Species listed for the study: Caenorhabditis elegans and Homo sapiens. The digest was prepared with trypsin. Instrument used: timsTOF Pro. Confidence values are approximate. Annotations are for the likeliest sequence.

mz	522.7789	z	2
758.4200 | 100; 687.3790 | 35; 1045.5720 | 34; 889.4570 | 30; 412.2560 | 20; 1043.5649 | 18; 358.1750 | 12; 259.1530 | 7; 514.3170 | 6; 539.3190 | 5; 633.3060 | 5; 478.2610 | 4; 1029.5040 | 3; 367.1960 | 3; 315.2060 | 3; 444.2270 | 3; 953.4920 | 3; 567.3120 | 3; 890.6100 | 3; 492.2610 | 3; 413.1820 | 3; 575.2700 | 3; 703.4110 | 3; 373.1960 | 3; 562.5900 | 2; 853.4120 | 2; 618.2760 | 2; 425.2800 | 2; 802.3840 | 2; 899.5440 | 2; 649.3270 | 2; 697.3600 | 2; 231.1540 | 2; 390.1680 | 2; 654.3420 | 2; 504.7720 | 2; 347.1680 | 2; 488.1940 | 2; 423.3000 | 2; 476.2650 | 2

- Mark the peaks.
  758.4200: y7
687.3790: y6
889.4570: y8
412.2560: y4
358.1750: b3
633.3060: b5
315.2060: y3
444.2270: internal AFQP

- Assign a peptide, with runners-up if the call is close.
    (ac)-LMAFQPAPK (confidence 0.85)
  something else (confidence 0.15)